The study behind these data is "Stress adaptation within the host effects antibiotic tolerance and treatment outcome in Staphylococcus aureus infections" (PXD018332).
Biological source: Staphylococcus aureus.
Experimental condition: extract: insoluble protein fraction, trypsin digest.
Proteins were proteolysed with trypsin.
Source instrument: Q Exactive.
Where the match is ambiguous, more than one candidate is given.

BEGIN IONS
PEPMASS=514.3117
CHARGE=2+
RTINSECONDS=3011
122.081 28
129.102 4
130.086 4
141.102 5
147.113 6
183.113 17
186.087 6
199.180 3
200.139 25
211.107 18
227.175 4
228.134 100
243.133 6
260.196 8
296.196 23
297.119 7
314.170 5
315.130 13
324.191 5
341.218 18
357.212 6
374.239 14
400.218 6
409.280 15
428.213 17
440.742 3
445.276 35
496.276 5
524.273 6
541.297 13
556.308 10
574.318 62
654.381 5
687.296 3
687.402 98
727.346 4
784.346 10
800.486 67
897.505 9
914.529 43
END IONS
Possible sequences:
1) INILEANIK, probability 99%
Mods: none
Molecular formula: C46H82N12O14
Calculated monoisotopic mass: 1026.6073 Da
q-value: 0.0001
Protein: Methionine import ATP-binding protein MetN 2 (metN2, Q99VG8)
Location: 291-299
Fragment ions:
y1-H2O 129.102
y1-NH3 130.086
y1 147.113
internal AN 186.087
internal IL-CO 199.180
a2 200.139
b2-NH3 211.107
internal IL 227.175
b2 228.134
internal LE 243.133
y2 260.196
internal EAN-H2O 297.119
internal LEA 314.170
internal EAN 315.130
b3-NH3 324.191
b3 341.218
y3-NH3 357.212
y3 374.239
internal LEAN 428.213
y4 445.276
y5-H2O 556.308
y5 574.318
b6 654.381
y6 687.402
y7 800.486
y8-NH3 897.505
y8 914.529